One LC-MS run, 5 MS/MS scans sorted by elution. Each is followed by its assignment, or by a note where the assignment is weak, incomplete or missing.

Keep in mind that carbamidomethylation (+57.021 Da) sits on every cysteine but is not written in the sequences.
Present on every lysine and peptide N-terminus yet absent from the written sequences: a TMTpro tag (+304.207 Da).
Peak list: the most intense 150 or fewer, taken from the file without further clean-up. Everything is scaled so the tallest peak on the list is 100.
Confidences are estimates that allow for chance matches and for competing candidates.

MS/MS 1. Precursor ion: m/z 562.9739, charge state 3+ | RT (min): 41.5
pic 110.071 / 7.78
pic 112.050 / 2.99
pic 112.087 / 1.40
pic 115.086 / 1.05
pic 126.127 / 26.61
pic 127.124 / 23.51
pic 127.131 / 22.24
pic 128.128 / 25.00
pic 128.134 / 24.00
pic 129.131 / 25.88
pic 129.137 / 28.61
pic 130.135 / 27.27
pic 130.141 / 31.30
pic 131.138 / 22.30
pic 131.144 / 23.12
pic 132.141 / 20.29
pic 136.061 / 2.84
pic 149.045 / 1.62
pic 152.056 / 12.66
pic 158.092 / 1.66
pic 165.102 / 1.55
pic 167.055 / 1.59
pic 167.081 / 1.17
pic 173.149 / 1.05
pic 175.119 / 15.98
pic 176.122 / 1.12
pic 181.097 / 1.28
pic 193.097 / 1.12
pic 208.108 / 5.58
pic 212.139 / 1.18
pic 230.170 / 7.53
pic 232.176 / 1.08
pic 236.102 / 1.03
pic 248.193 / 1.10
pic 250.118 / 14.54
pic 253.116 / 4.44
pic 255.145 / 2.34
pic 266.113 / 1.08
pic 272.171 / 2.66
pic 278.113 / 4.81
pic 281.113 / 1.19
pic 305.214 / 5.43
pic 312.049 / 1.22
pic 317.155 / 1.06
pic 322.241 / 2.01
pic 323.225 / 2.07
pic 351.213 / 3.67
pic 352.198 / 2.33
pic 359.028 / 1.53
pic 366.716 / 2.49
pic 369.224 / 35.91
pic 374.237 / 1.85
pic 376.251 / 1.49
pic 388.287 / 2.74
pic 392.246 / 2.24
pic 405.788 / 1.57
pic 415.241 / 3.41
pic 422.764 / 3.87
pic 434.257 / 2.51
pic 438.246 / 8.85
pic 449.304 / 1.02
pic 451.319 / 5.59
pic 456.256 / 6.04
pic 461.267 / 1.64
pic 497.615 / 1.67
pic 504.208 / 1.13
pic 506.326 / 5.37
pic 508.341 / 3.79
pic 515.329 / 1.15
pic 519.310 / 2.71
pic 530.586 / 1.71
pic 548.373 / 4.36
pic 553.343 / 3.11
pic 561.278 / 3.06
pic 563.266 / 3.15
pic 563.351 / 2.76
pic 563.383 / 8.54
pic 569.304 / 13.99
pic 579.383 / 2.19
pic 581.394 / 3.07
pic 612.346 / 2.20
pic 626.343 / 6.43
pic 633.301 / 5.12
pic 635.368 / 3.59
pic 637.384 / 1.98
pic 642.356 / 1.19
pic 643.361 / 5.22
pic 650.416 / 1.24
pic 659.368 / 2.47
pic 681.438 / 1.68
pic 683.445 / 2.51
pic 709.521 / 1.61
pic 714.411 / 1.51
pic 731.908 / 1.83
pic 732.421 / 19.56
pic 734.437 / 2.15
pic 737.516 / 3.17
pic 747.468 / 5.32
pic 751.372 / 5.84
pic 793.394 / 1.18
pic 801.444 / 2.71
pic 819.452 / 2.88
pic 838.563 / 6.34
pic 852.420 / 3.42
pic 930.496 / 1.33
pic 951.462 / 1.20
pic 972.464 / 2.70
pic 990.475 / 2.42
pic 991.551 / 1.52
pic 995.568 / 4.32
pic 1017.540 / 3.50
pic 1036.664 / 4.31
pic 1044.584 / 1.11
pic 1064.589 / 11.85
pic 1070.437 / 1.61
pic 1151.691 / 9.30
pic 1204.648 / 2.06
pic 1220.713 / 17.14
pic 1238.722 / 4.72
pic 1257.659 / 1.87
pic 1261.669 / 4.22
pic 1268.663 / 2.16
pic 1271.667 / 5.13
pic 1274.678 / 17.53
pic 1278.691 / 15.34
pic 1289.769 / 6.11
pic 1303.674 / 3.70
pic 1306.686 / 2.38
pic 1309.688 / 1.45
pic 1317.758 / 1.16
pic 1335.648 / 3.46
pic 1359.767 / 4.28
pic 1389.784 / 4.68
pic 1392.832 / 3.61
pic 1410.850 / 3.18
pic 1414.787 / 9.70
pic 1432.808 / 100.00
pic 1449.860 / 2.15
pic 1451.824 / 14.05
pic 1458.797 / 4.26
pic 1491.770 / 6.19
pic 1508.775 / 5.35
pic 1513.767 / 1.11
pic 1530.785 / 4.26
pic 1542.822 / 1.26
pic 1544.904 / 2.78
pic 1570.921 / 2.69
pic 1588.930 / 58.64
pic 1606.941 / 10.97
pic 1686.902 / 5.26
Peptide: KTPTDS(ph)PPR [confident]
Peaks accounted for:
y(1)	175.119
y(2)	272.171
y(3)	369.224
b(1)	737.516
b(2)	838.563
b(4)	1036.664
b(5)	1151.691
y(1)-NH3	158.092
y(2)-NH3	255.145
y(3)-H2O	351.213
y(3)-NH3	352.198
y(4)-H3PO4	438.246
y(7)-H3PO4	751.372
y(8)-H3PO4	852.420
b(6)-H3PO4	1220.713
b(7)-H3PO4	1317.758
a(1)	709.521
precursor	1686.902
imm(R-NH3)	112.087
cleaved tag	305.214
tag reporter	126.127
tag reporter	127.124
tag reporter	127.131
tag reporter	128.128
tag reporter	128.134
tag reporter	129.131
tag reporter	129.137
tag reporter	130.135
tag reporter	130.141
tag reporter	131.138
tag reporter	131.144
tag reporter	132.141
y(1) M+1	176.122

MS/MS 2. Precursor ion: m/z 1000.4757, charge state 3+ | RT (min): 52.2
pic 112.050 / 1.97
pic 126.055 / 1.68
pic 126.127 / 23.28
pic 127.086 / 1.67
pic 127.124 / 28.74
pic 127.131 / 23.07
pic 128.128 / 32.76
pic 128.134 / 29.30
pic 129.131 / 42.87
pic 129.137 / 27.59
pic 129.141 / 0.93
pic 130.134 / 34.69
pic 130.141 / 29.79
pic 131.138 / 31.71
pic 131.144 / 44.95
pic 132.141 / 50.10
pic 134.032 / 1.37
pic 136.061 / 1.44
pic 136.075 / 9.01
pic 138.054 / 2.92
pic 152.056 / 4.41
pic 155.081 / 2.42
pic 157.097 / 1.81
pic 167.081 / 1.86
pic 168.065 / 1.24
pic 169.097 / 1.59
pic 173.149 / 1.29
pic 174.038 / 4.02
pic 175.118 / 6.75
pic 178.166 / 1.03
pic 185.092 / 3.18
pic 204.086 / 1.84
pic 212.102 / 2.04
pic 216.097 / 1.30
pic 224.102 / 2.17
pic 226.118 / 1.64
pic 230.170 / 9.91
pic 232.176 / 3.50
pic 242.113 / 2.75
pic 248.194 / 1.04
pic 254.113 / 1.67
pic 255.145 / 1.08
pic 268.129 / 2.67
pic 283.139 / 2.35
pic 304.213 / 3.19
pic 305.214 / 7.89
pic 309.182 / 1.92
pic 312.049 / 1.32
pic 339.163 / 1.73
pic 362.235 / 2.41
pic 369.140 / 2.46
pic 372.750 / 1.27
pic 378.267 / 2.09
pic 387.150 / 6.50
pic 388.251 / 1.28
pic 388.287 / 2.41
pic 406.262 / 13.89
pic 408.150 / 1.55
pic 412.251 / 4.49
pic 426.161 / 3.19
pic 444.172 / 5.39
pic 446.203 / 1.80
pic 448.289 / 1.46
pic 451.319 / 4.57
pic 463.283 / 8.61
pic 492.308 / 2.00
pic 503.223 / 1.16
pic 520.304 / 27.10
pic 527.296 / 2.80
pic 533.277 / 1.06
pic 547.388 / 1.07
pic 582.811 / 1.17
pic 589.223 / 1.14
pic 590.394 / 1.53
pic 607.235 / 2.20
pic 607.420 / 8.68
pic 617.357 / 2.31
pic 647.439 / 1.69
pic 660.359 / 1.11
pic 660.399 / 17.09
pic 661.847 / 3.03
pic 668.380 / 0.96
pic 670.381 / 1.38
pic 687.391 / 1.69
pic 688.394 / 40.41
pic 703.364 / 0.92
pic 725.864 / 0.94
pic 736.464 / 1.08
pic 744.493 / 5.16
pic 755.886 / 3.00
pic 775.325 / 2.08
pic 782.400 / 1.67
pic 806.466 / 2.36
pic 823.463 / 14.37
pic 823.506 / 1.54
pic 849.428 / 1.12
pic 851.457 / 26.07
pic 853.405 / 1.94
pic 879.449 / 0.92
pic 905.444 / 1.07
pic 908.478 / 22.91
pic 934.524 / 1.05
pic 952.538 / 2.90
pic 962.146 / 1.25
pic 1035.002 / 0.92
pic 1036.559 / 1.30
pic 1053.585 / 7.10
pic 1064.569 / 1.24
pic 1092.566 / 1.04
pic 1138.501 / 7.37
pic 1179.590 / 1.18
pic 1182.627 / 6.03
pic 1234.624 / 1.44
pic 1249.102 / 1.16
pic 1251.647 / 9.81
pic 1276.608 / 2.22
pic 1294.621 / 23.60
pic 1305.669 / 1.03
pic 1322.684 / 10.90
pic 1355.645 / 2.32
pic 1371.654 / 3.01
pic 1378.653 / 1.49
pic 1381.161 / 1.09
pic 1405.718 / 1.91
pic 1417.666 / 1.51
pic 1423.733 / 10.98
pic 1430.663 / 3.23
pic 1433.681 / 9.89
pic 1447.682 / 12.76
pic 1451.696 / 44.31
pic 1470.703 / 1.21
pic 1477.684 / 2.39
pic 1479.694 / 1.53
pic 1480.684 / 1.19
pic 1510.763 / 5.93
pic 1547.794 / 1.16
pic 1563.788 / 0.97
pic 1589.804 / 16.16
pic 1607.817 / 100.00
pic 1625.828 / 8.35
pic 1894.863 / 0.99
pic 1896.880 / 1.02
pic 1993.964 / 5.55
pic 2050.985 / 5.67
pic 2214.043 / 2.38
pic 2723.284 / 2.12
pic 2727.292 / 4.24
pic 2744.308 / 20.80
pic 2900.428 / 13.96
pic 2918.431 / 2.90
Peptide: TGGPAYGPSSDPSTAS(ph)ETESEKR [confident]
Peaks accounted for:
y(1)	175.118
y(2)	607.420
y(2)²⁺	304.213
y(3)	736.464
y(4)²⁺	412.251
y(5)	952.538
y(6)	1053.585
y(6)²⁺	527.296
y(7)	1182.627
y(12)²⁺	853.405
b(1)	406.262
b(2)	463.283
b(3)	520.304
b(4)	617.357
b(5)	688.394
b(6)	851.457
b(7)	908.478
b(9)	1092.566
b(10)	1179.590
b(11)	1294.621
y(2)-NH3	590.394
y(4)-NH3	806.466
y(5)-H2O	934.524
y(6)-NH3	1036.559
y(7)-H2O²⁺	582.811
y(8)-H3PO4	1251.647
y(9)-H3PO4	1322.684
y(9)-H3PO4²⁺	661.847
y(10)-H3PO4	1423.733
y(11)-H3PO4	1510.763
y(11)-H3PO4²⁺	755.886
y(12)-H3PO4	1607.817
y(14)-H3PO4²⁺	905.444
y(16)-H3PO4	1993.964
y(17)-H3PO4	2050.985
y(18)-H3PO4	2214.043
b(5)-H2O	670.381
b(11)-H2O	1276.608
a(1)	378.267
a(3)	492.308
a(5)	660.399
a(6)	823.463
a(9)	1064.569
internal-GP-CO	127.086
internal-GP	155.081
internal-PS-CO	157.097
internal-PS-H2O	167.081
internal-PA	169.097
internal-PS	185.092
internal-GGP	212.102
internal-GPS-H2O	224.102
internal-GPA	226.118
internal-GPS	242.113
internal-GGPA	283.139
internal-PSSD	387.150
imm(Y)	136.075
cleaved tag	305.214
tag reporter	126.127
tag reporter	127.124
tag reporter	127.131
tag reporter	128.128
tag reporter	128.134
tag reporter	129.131
tag reporter	129.137
tag reporter	129.141
tag reporter	130.134
tag reporter	130.141
tag reporter	131.138
tag reporter	131.144
tag reporter	132.141

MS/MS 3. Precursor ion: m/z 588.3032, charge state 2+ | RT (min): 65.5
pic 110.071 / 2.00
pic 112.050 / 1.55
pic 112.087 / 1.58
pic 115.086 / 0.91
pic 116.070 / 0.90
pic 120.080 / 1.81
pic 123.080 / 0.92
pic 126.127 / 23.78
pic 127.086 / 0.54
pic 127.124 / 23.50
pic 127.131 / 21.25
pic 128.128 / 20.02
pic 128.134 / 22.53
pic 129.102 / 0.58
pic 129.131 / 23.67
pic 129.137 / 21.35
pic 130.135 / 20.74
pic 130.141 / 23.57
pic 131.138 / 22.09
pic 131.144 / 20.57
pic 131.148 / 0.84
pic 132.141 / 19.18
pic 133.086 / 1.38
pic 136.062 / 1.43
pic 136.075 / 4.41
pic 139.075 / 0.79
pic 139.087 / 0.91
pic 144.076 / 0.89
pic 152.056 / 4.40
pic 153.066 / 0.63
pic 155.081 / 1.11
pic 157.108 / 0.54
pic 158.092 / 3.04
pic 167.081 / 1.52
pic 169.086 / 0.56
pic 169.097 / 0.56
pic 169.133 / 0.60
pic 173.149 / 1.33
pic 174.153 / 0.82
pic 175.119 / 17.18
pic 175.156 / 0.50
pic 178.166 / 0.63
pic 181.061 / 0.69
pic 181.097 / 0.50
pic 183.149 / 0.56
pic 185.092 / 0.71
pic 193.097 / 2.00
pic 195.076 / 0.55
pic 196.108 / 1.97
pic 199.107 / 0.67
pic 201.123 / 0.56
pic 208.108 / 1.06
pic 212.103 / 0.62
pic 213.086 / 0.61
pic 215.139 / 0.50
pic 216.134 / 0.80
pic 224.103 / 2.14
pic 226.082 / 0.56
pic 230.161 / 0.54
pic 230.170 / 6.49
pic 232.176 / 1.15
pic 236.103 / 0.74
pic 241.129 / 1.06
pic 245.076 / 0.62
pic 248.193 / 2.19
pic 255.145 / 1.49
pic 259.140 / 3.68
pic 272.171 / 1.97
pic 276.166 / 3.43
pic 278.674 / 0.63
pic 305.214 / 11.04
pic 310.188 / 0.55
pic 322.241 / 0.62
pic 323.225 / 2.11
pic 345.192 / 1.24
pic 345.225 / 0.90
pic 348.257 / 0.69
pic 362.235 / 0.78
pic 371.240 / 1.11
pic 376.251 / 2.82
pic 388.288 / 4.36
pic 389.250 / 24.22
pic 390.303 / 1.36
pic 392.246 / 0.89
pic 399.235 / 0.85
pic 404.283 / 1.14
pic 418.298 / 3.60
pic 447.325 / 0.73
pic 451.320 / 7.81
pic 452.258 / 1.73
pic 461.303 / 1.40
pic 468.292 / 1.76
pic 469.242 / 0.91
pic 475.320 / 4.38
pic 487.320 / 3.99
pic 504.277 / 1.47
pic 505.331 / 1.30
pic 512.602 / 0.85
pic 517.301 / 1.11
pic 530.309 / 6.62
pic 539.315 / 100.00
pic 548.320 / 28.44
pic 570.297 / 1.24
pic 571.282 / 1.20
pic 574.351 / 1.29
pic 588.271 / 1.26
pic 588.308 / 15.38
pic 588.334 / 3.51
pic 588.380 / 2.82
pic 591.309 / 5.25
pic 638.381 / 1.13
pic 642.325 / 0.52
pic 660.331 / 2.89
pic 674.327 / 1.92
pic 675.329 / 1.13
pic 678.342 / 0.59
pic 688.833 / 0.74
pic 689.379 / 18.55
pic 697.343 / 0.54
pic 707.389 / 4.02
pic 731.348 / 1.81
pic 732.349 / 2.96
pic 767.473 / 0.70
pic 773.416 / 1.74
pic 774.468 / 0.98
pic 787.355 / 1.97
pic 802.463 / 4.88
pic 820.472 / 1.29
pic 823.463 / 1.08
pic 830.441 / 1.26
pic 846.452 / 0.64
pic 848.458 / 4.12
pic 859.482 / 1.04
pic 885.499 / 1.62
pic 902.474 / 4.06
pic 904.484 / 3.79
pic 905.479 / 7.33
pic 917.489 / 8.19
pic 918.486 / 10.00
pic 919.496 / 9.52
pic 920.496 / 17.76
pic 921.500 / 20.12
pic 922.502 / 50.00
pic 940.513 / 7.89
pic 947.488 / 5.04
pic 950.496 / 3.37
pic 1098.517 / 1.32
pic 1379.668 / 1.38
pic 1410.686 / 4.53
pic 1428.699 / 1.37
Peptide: LS(ph)SDLTR [leaning]; else LSS(ph)DLTR [doubtful]
Peaks accounted for, taking the likeliest candidate:
y(1)	175.119
y(2)	276.166
y(3)	389.250
y(4)	504.277
y(5)	591.309
b(1)	418.298
b(4)	787.355
y(1)-H2O	157.108
y(1)-NH3	158.092
y(2)-NH3	259.140
y(3)-H2O	371.240
y(6)-H3PO4	660.331
b(2)-H3PO4	487.320
b(3)-H3PO4	574.351
b(4)-H3PO4	689.379
b(5)-H3PO4	802.463
a(1)	390.303
precursor-H3PO4²⁺	539.315
internal-LT	215.139
imm(R-NH3)	112.087
cleaved tag	305.214
tag reporter	126.127
tag reporter	127.124
tag reporter	127.131
tag reporter	128.128
tag reporter	128.134
tag reporter	129.131
tag reporter	129.137
tag reporter	130.135
tag reporter	130.141
tag reporter	131.138
tag reporter	131.144
tag reporter	131.148
tag reporter	132.141

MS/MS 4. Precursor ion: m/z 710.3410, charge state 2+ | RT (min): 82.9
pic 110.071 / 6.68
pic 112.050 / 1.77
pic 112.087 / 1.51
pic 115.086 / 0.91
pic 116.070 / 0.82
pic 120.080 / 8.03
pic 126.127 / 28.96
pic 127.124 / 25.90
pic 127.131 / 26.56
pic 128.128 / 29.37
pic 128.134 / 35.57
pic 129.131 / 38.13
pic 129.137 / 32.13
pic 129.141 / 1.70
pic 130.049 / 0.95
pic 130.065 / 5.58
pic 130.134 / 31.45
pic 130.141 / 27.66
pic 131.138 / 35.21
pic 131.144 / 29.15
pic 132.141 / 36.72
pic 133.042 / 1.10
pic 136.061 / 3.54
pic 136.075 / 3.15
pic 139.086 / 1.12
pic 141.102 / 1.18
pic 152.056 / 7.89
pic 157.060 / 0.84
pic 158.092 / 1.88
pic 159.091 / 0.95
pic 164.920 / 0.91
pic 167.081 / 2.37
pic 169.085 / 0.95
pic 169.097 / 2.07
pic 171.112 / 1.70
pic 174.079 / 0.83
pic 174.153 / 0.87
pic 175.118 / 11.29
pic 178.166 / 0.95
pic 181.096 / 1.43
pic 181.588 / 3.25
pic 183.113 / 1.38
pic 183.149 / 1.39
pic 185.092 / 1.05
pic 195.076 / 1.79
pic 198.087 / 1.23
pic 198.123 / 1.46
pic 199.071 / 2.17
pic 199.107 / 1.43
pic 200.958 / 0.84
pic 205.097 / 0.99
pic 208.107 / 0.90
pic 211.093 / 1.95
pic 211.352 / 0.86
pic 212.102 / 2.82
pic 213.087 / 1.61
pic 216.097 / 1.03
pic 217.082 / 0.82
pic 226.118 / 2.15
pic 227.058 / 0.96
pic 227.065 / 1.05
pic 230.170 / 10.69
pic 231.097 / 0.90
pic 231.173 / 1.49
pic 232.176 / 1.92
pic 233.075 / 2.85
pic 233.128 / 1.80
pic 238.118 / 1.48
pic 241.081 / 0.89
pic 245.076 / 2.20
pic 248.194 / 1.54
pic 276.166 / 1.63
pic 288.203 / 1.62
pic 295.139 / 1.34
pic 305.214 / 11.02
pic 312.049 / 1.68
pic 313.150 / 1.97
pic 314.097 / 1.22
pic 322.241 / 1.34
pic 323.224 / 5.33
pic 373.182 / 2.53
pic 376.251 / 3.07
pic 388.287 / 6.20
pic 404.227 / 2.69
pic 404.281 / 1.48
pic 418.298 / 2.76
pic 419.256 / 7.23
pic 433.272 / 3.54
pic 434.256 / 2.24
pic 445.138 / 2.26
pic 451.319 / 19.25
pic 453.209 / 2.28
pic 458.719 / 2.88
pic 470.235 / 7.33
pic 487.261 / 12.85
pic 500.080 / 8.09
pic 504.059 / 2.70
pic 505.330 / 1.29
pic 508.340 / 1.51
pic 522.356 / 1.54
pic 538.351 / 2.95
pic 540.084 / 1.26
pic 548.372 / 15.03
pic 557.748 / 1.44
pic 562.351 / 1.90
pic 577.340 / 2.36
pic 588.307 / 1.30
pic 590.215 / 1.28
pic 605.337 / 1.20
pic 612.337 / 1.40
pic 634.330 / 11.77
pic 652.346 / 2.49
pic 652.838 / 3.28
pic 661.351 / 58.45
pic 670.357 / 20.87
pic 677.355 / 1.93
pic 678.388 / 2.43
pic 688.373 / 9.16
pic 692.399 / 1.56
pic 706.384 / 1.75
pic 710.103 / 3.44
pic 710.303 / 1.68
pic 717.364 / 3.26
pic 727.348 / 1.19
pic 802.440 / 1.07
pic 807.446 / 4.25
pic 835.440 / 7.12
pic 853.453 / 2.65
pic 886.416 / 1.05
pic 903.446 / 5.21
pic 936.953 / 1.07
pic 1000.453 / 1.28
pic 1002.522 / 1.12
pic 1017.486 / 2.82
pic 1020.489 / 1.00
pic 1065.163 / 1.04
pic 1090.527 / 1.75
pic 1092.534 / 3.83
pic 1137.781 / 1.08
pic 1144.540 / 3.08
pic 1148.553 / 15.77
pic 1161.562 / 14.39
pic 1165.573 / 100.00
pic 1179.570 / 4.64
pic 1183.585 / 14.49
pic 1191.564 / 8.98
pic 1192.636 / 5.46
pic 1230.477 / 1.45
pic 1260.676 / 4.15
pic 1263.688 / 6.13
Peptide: NWT(ph)FPNTR [confident]
Peaks accounted for:
y(1)	175.118
y(2)	276.166
y(4)	487.261
y(5)	634.330
b(1)	419.256
b(2)	605.337
y(1)-NH3	158.092
y(3)-NH3	373.182
y(4)-NH3	470.235
y(6)-H3PO4	717.364
y(7)-H3PO4	903.446
b(2)-NH3	588.307
b(3)-H3PO4	688.373
b(4)-H3PO4	835.440
a(2)	577.340
precursor-H3PO4²⁺	661.351
internal-PNT-H2O	295.139
internal-PNT	313.150
imm(R-NH3)	112.087
imm(F)	120.080
imm(W)	159.091
cleaved tag	305.214
tag reporter	126.127
tag reporter	127.124
tag reporter	127.131
tag reporter	128.128
tag reporter	128.134
tag reporter	129.131
tag reporter	129.137
tag reporter	129.141
tag reporter	130.134
tag reporter	130.141
tag reporter	131.138
tag reporter	131.144
tag reporter	132.141

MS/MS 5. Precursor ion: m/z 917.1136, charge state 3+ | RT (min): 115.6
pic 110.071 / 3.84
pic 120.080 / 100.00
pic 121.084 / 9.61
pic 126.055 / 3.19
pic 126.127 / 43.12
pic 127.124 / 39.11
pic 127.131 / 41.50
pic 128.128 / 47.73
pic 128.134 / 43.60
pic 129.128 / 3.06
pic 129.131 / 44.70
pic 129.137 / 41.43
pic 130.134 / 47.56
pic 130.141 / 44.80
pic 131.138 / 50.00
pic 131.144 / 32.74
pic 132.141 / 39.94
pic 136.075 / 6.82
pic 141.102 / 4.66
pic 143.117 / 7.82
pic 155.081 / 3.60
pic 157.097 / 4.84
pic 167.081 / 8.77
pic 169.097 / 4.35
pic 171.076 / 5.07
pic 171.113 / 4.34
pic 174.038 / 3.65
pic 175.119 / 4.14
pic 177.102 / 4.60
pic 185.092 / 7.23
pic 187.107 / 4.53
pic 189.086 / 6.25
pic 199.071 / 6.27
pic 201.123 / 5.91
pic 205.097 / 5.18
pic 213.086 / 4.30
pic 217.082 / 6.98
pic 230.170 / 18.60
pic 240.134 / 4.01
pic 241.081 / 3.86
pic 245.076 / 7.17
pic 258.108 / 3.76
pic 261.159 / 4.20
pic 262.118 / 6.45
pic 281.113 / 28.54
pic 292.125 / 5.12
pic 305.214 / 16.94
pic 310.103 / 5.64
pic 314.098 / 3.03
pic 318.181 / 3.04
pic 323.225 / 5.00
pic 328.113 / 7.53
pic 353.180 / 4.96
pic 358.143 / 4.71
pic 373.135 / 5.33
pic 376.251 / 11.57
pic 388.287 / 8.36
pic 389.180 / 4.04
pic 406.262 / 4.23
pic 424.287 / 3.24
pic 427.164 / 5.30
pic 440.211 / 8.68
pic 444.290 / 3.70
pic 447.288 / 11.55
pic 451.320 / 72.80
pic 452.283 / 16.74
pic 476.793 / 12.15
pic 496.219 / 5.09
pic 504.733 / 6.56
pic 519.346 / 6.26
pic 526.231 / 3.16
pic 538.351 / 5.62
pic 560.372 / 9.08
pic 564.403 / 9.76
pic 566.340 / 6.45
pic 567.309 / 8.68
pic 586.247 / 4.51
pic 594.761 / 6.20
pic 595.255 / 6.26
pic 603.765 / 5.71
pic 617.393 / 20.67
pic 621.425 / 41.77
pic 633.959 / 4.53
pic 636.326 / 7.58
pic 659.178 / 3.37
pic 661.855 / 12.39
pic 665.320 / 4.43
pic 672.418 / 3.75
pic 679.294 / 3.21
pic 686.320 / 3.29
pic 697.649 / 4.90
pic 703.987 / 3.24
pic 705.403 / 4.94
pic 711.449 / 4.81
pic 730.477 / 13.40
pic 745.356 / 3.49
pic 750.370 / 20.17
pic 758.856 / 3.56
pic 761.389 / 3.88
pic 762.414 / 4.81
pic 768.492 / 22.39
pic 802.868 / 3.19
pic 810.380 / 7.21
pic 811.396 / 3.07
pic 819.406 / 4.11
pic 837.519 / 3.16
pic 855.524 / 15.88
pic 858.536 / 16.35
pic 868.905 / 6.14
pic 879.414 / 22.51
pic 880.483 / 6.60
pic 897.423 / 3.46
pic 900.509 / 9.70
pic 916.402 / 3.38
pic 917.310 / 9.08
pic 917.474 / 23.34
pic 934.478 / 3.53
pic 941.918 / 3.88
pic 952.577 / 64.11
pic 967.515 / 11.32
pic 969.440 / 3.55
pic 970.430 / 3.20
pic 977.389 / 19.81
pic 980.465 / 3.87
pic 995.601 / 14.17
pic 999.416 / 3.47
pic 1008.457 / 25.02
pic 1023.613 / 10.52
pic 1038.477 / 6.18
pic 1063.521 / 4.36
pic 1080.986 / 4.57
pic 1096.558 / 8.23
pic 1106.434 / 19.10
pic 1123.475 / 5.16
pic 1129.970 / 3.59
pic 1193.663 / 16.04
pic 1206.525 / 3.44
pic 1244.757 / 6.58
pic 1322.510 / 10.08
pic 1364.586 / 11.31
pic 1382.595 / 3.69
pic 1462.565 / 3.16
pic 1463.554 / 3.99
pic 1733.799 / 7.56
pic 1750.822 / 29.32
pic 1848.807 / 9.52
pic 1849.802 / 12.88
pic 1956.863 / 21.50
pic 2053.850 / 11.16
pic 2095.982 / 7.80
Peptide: FDS(ph)NEEDTASVFAPSFGLK [confident]
Peaks accounted for:
y(1)	451.320
y(2)	564.403
y(3)	621.425
y(4)	768.492
y(5)	855.524
y(6)	952.577
y(6)²⁺	476.793
y(7)	1023.613
b(1)	452.283
b(2)	567.309
b(5)	977.389
b(6)	1106.434
b(8)	1322.510
y(5)-H2O	837.519
y(11)-H2O²⁺	705.403
b(3)-H3PO4	636.326
b(4)-H3PO4	750.370
b(5)-H3PO4	879.414
b(6)-H3PO4	1008.457
b(7)-H3PO4	1123.475
b(10)-H3PO4	1382.595
b(10)-H2O	1462.565
b(10)-NH3	1463.554
a(1)	424.287
internal-AP-CO	141.102
internal-GL-CO	143.117
internal-PS-CO	157.097
internal-PS-H2O	167.081
internal-AP	169.097
internal-GL	171.113
internal-FG-CO	177.102
internal-PS	185.092
internal-SV	187.107
internal-DT-CO	189.086
internal-DT-H2O	199.071
internal-FG	205.097
internal-DT	217.082
internal-ED	245.076
internal-VFA	318.181
internal-NEE	373.135
internal-PSFG	389.180
imm(F)	120.080
cleaved tag	305.214
tag reporter	126.127
tag reporter	127.124
tag reporter	127.131
tag reporter	128.128
tag reporter	128.134
tag reporter	129.128
tag reporter	129.131
tag reporter	129.137
tag reporter	130.134
tag reporter	130.141
tag reporter	131.138
tag reporter	131.144
tag reporter	132.141
imm(F) M+1	121.084

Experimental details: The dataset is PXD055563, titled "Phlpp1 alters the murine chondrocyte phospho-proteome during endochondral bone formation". The analysed material came from Mus musculus. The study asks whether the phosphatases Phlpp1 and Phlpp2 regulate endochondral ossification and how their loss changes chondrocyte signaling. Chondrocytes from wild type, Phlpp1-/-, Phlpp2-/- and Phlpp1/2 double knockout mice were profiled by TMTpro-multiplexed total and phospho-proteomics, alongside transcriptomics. Recorded for this sample: material: chondrocytes; extract: phosphopeptide enriched (Fe-NTA); fraction: 02. Cleavage enzyme: trypsin. The instrument was Orbitrap Fusion Lumos.